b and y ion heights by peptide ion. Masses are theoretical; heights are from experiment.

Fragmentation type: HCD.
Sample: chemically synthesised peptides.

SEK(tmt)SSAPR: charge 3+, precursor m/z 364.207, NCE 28
  175.12 ... 5 (y1)
  217.08 ... 25 (b2)
  272.17 ... 12 (y2)
  287.67 ... 9 (b3(2+))
  343.21 ... 16 (y3)
  430.24 ... 20 (y4)
  437.77 ... 100 (y6(2+))
  502.29 ... 9 (y7(2+))
  517.27 ... 37 (y5)
  574.34 ... 5 (b3)

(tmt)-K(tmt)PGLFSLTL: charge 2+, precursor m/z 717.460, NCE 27
  233.15 ... 9 (y2)
  346.23 ... 1 (y3)
  427.80 ... 5 (b4(2+))
  501.33 ... 12 (b5(2+))
  544.85 ... 23 (b6(2+))
  587.43 ... 27 (b1)
  601.39 ... 80 (b7(2+))
  651.91 ... 100 (b8(2+))
  847.49 ... 13 (y8)
  1001.65 ... 2 (b5)
  1088.69 ... 2 (b6)
  1201.77 ... 3 (b7)

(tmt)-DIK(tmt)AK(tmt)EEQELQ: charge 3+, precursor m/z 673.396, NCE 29
  147.08 ... 100 (y1)
  260.16 ... 32 (y2)
  345.20 ... 44 (b1)
  408.27 ... 12 (b3(2+))
  443.79 ... 4 (b4(2+))
  622.42 ... 12 (b5(2+))
  686.94 ... 16 (b6(2+))
  751.46 ... 20 (b7(2+))
  780.95 ... 4 (y9(2+))
  815.49 ... 24 (b8(2+))
  837.50 ... 20 (y10(2+))
  880.01 ... 68 (b9(2+))
  936.56 ... 40 (b10(2+))

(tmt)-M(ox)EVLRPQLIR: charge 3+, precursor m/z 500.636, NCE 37
  175.12 ... 100 (y1)
  288.20 ... 8 (y2)
  313.70 ... 20 (y5(2+))
  377.21 ... 3 (b1)
  391.75 ... 11 (y6(2+))
  401.29 ... 11 (y3)
  437.75 ... 3 (b5(2+))
  448.30 ... 3 (y7(2+))
  497.83 ... 26 (y8(2+))
  506.25 ... 9 (b2)
  529.35 ... 9 (y4)
  550.31 ... 10 (b7(2+))
  562.35 ... 28 (y9(2+))
  605.32 ... 9 (b3)
  606.85 ... 10 (b8(2+))
  626.40 ... 96 (y5)
  663.39 ... 7 (b9(2+))
  718.40 ... 4 (b4)

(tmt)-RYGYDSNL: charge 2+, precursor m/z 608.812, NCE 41
  132.10 ... 5 (y1)
  246.14 ... 2 (y2)
  385.21 ... 5 (b4(2+))
  386.27 ... 5 (b1)
  442.73 ... 100 (b5(2+))
  486.24 ... 8 (b6(2+))
  543.26 ... 10 (b7(2+))
  606.36 ... 3 (b3)
  769.42 ... 6 (b4)
  884.45 ... 24 (b5)
  971.48 ... 5 (b6)
  1085.52 ... 5 (b7)

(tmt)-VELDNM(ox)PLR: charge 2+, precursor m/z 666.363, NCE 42
  175.12 ... 68 (y1)
  288.20 ... 3 (y2)
  329.24 ... 37 (b1)
  385.26 ... 33 (y3)
  458.28 ... 53 (b2)
  532.29 ... 1 (y4)
  571.37 ... 21 (b3)
  646.33 ... 3 (y5)
  686.39 ... 100 (b4)
  800.44 ... 65 (b5)
  947.47 ... 3 (b6)

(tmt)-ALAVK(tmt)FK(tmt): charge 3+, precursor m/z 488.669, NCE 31
  301.21 ... 49 (b1)
  376.28 ... 38 (y1)
  414.29 ... 32 (b2)
  440.80 ... 24 (y3(2+))
  471.33 ... 43 (b5(2+))
  485.33 ... 35 (b3)
  490.34 ... 36 (y4(2+))
  523.34 ... 35 (y2)
  525.86 ... 70 (y5(2+))
  544.87 ... 22 (b6(2+))
  582.40 ... 100 (y6(2+))
  584.40 ... 19 (b4)
  880.60 ... 11 (y3)

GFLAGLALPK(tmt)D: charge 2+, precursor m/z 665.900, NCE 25
  205.10 ... 6 (b2)
  318.18 ... 17 (b3)
  389.22 ... 5 (b4)
  446.24 ... 11 (b5)
  559.32 ... 9 (b6)
  588.36 ... 100 (y3)
  630.36 ... 24 (b7)
  701.44 ... 37 (y4)
  743.45 ... 14 (b8)
  772.48 ... 39 (y5)
  885.56 ... 7 (y6)
  942.58 ... 20 (y7)
  1013.62 ... 6 (y8)

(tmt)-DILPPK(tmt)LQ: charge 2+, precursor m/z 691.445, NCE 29
  147.08 ... 1 (y1)
  345.20 ... 33 (b1)
  406.27 ... 12 (y5(2+))
  458.28 ... 41 (b2)
  561.87 ... 25 (b6(2+))
  571.37 ... 100 (b3)
  617.42 ... 3 (y3)
  618.41 ... 55 (b7(2+))
  668.42 ... 6 (b4)
  714.47 ... 10 (y4)
  811.52 ... 91 (y5)
  924.61 ... 14 (y6)
  1037.69 ... 7 (y7)

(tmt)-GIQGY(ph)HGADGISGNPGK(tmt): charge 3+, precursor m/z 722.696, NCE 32
  265.68 ... 9 (y3(2+))
  376.28 ... 16 (y1)
  400.28 ... 4 (b2)
  433.30 ... 11 (y2)
  483.23 ... 18 (b6(2+))
  511.74 ... 27 (b7(2+))
  528.33 ... 4 (b3)
  530.35 ... 100 (y3)
  547.26 ... 27 (b8(2+))
  585.36 ... 5 (b4)
  604.77 ... 71 (b9(2+))
  633.28 ... 89 (b10(2+))
  644.39 ... 13 (y4)
  669.85 ... 7 (y12(2+))
  689.82 ... 49 (b11(2+))
  733.34 ... 14 (b12(2+))
  761.85 ... 13 (b13(2+))
  788.45 ... 68 (y6)
  818.87 ... 57 (b14(2+))
  819.88 ... 13 (y14(2+))
  828.39 ... 14 (b5)
  958.55 ... 15 (y8)
  965.44 ... 11 (b6)
  1073.58 ... 10 (y9)
  1201.64 ... 7 (y11)

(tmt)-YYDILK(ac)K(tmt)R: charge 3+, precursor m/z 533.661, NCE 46
  175.12 ... 36 (y1)
  266.69 ... 2 (y2(2+))
  351.74 ... 2 (y3(2+))
  393.23 ... 29 (b1)
  408.29 ... 3 (y4(2+))
  464.83 ... 21 (y5(2+))
  532.38 ... 2 (y2)
  556.30 ... 14 (b2)
  603.87 ... 3 (y7(2+))
  671.32 ... 100 (b3)
  702.48 ... 3 (y3)
  784.41 ... 14 (b4)
  815.57 ... 3 (y4)
  897.49 ... 5 (b5)
  928.65 ... 4 (y5)
  1043.68 ... 2 (y6)
  1206.74 ... 2 (y7)

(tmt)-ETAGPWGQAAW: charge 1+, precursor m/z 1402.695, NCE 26
  359.21 ... 9 (b1)
  460.26 ... 8 (b2)
  531.30 ... 18 (b3)
  588.32 ... 20 (b4)
  685.37 ... 4 (b5)
  815.38 ... 15 (y7)
  871.45 ... 34 (b6)
  872.40 ... 20 (y8)
  928.47 ... 26 (b7)
  943.44 ... 5 (y9)
  1044.49 ... 9 (y10)
  1056.53 ... 76 (b8)
  1127.57 ... 82 (b9)
  1198.61 ... 100 (b10)

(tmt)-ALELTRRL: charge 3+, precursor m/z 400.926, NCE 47
  273.18 ... 10 (y4(2+))
  288.20 ... 9 (y2)
  301.21 ... 100 (b1)
  329.72 ... 3 (y5(2+))
  394.24 ... 6 (y6(2+))
  414.29 ... 46 (b2)
  450.78 ... 1 (y7(2+))
  543.33 ... 17 (b3)
  545.35 ... 2 (y4)
  656.42 ... 1 (b4)